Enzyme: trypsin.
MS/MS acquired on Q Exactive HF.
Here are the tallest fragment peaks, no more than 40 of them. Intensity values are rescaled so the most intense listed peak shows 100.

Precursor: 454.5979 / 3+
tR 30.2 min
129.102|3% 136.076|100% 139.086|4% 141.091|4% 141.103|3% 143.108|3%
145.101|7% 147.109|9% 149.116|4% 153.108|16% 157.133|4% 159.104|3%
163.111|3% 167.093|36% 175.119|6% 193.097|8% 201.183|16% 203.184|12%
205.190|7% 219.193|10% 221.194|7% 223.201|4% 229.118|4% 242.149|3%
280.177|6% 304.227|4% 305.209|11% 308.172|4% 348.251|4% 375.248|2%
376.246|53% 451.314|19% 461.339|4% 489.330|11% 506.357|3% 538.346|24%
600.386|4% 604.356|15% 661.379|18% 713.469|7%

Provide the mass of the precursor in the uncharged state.
The neutral mass is 1360.772 Da, from (m/z − 1.00728) × 3.

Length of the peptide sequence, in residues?
Number of residues: 7.

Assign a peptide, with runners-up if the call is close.
[iTRAQ8plex]-ALDGYSK[iTRAQ8plex]
Reliability: 99%
Lower-ranked matches: none

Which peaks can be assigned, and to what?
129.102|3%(unassigned) 136.076|100%(immonium Y) 139.086|4%(unassigned) 141.091|4%(unassigned) 141.103|3%(unassigned) 143.108|3%(unassigned)
145.101|7%(unassigned) 147.109|9%(unassigned) 149.116|4%(unassigned) 153.108|16%(unassigned) 157.133|4%(unassigned) 159.104|3%(unassigned)
163.111|3%(unassigned) 167.093|36%(unassigned) 175.119|6%(unassigned) 193.097|8%(unassigned) 201.183|16%(unassigned) 203.184|12%(unassigned)
205.190|7%(unassigned) 219.193|10%(unassigned) 221.194|7%(unassigned) 223.201|4%(unassigned) 229.118|4%(internal LD) 242.149|3%(unassigned)
280.177|6%(unassigned) 304.227|4%(unassigned) 305.209|11%(whole tag) 308.172|4%(unassigned) 348.251|4%(a_1+) 375.248|2%(unassigned)
376.246|53%(b_1+) 451.314|19%(y_1+) 461.339|4%(a_2+) 489.330|11%(b_2+) 506.357|3%(unassigned) 538.346|24%(y_2+)
600.386|4%(unassigned) 604.356|15%(b_3+) 661.379|18%(b_4+) 713.469|7%(unassigned)

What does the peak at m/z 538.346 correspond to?
The annotation at m/z 538.346 is y_2+, which stands for the last 2 residues (SK), charge 1+.

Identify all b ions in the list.
b1, b2, b3 and b4.

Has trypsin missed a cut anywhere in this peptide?
No.

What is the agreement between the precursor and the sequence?
Theoretical m/z = 454.6010, thus error = -6.8 ppm.